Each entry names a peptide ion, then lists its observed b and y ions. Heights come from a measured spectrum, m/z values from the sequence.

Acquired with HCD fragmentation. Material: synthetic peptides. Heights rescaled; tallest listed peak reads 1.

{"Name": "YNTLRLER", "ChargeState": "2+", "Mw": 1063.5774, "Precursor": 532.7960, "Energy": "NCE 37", "x": [175.1190,278.1135,287.1770,304.1616,343.7190,379.1612,394.2429,417.2456,451.2643,573.3467,648.3464,761.4304,787.4785,890.4730,901.5214], "I": [1.00,0.38,0.03,0.10,0.10,0.13,0.12,0.26,0.13,0.01,0.10,0.03,0.02,0.17,0.02], "ion": ["y1","b2","y4^2","y2","y5^2","b3","y6^2","y3","y7^2","y4","b5","b6","y6","b7","y7"]}

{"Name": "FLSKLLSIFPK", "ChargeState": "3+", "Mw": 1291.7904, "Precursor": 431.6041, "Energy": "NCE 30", "x": [147.1128,244.1656,261.1598,348.1918,391.2340,473.3102,476.2867,504.3181,516.8262,573.3683,589.3708,591.3501,702.4549,704.4341,789.4869,817.5182,902.5710,945.6132,1032.6451], "I": [0.16,1.00,0.13,0.02,0.41,0.14,0.03,0.10,0.24,0.13,0.09,0.48,0.08,0.44,0.12,0.55,0.03,0.03,0.03], "ion": ["y1","y2","b2","b3","y3","y8^2","b4","y4","y9^2","y10^2","b5","y5","b6","y6","b7","y7","b8","y8","y9"]}

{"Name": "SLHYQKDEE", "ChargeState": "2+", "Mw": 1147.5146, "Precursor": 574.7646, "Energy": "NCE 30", "x": [148.0604,201.1234,277.1030,338.1823,392.1300,436.7167,474.7065,501.2456,520.2249,531.2485,629.3042,648.2835,757.3992,811.3469,872.4261,948.4058,1001.4687], "I": [0.07,0.04,0.03,0.30,0.02,0.07,1.00,0.23,0.11,0.04,0.08,0.10,0.04,0.26,0.04,0.14,0.06], "ion": ["y1","b2","y2","b3","y3","b7^2","y7^2","b4","y4","y8^2","b5","y5","b6","y6","b7","y7","b8"]}

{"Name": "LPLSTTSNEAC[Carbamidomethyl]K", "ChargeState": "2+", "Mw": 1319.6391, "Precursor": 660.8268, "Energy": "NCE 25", "x": [147.1128,211.1441,307.1435,324.2282,378.1806,411.2602,512.3079,555.7584,604.2848,708.2981,809.3458,910.3935,943.4731,997.4255,1014.5102,1110.5095,1174.5409], "I": [0.20,0.26,0.08,0.07,0.07,0.06,0.05,0.05,1.00,0.11,0.15,0.15,0.08,0.34,0.06,0.20,0.06], "ion": ["y1","b2","y2","b3","y3","b4","b5","y10^2","y11^2","y6","y7","y8","b9","y9","b10","y10","b11"]}

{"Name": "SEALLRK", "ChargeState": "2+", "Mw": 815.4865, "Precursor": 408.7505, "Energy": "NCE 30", "x": [147.1128,217.0819,265.1947,288.1190,300.7132,303.2139,365.2345,416.2980,529.3820,600.4191,670.3882,729.4617], "I": [0.12,0.52,0.03,0.16,0.14,0.07,0.05,0.24,0.29,1.00,0.02,0.05], "ion": ["y1","b2","y4^2","b3","y5^2","y2","y6^2","y3","y4","y5","b6","y6"]}

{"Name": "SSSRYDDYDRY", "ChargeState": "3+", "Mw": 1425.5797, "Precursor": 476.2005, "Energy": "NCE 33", "x": [175.0713,182.0812,308.6399,338.1823,453.2092,581.2678,583.2491,616.2725,626.7651,670.2811,696.2947,731.2995,811.3217,846.3264,1009.3898], "I": [0.12,0.06,0.02,0.18,0.25,0.02,0.05,0.30,1.00,0.80,0.03,0.14,0.10,0.07,0.07], "ion": ["b2","y1","y4^2","y2","y3","b5","y8^2","y4","y9^2","y10^2","b6","y5","b7","y6","y7"]}

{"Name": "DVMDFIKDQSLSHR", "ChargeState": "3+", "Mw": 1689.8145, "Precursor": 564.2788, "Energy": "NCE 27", "x": [175.1190,215.1026,312.1779,346.1431,399.2099,461.1701,485.7569,512.2939,542.2989,599.3260,608.2385,615.8331,673.3466,727.3846,738.8668,842.4115,970.5065], "I": [0.03,0.23,0.02,0.02,0.08,0.03,0.09,0.04,0.11,0.06,0.01,0.22,0.47,0.04,1.00,0.07,0.05], "ion": ["y1","b2","y2","b3","y3","b4","y8^2","y4","y9^2","y5","b5","y10^2","y11^2","y6","y12^2","y7","y8"]}

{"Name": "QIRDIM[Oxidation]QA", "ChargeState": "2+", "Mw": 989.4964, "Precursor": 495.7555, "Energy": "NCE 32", "x": [218.1135,242.1499,257.1426,313.6847,365.1489,387.2024,398.2510,451.2317,478.2330,513.2780,626.3621,749.3610,773.3975,862.4451,901.4560], "I": [0.23,0.03,0.06,0.09,0.09,0.29,0.10,0.05,0.48,0.46,0.60,0.20,1.00,0.03,0.04], "ion": ["y2","b2","b4^2","b5^2","y3","b6^2","b3","b7^2","y4","b4","b5","y6","b6","y7","b7"]}

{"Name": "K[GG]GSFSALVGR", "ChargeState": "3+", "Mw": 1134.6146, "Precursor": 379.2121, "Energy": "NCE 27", "x": [166.1080,175.1190,222.6501,232.1404,300.1666,311.1532,331.2088,387.1987,444.2929,515.3300,534.2671,602.3621,621.2991,692.3362,805.4203], "I": [0.04,0.12,0.07,0.40,0.05,0.01,1.00,0.10,0.59,0.26,0.12,0.13,0.15,0.38,0.08], "ion": ["y3^2","y1","y4^2","y2","b2","b5^2","y3","b3","y4","y5","b4","y6","b5","b6","b7"]}

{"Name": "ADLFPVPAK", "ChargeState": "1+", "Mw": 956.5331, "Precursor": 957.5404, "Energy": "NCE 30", "x": [147.1128,218.1499,300.1554,315.2027,447.2238,511.3239,544.2766,643.3450,658.3923,771.4763,811.4349], "I": [0.10,0.05,0.26,1.00,0.12,0.35,0.15,0.06,0.05,0.08,0.02], "ion": ["y1","y2","b3","y3","b4","y5","b5","b6","y6","y7","b8"]}

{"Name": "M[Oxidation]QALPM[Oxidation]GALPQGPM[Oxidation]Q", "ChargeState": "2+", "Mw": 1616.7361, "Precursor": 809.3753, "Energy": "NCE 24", "x": [147.0764,276.1013,294.1118,347.1384,391.1646,448.1860,460.2224,576.2446,673.2974,704.3106,761.3320,786.3815,832.3692,914.4400,945.4532,1158.5282,1170.5646,1227.5861,1271.6123], "I": [0.03,0.09,0.03,0.23,0.18,0.27,0.28,0.02,1.00,0.03,0.03,0.17,0.15,0.02,0.51,0.27,0.09,0.06,0.02], "ion": ["y1","b2","y2","b3","y3","y4","b4","y5","y6","b6","b7","y7","b8","y9","b9","y11","b11","b12","y12"]}

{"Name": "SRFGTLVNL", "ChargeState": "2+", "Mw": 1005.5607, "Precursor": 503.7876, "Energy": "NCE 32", "x": [132.1019,244.1404,246.1448,331.6847,345.2133,381.2189,448.2303,549.2780,616.3665,662.3621,761.4304,875.4734], "I": [0.15,0.04,0.27,0.03,0.02,0.01,0.02,0.19,0.02,1.00,0.67,0.29], "ion": ["y1","b2","y2","b6^2","y3","b7^2","b4","b5","y6","b6","b7","b8"]}

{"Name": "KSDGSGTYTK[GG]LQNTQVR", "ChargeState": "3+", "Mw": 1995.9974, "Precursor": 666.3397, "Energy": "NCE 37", "x": [175.1190,216.1343,274.1874,331.1612,402.2459,475.2147,503.2936,532.2361,570.2700,617.3365,633.2839,745.3951,796.3472,858.4792,897.3948,1100.6171,1139.5327,1201.6648,1252.6168,1364.7280], "I": [0.22,0.01,0.08,0.07,0.10,0.03,0.24,0.05,0.02,0.60,0.16,1.00,0.12,0.85,0.17,0.14,0.02,0.12,0.02,0.03], "ion": ["y1","b2","y2","b3","y3","b5","y4","b6","b10^2","y5","b7","y6","b8","y7","b9","y8","b10","y9","b11","y10"]}

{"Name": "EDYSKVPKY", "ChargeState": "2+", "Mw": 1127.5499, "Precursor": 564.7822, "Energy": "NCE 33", "x": [182.0812,245.0768,310.1761,317.6998,361.2158,407.2289,408.1401,442.7475,474.2453,495.1722,500.2609,506.2973,623.2672,634.3923,721.4243,722.3356,819.3883,884.4876,947.4833,999.5146], "I": [0.37,0.34,0.27,0.02,0.04,1.00,0.07,0.15,0.14,0.07,0.11,0.19,0.07,0.11,0.27,0.29,0.05,0.12,0.03,0.05], "ion": ["y1","b2","y2","y5^2","y6^2","y3","b3","y7^2","b8^2","b4","y8^2","y4","b5","y5","y6","b6","b7","y7","b8","y8"]}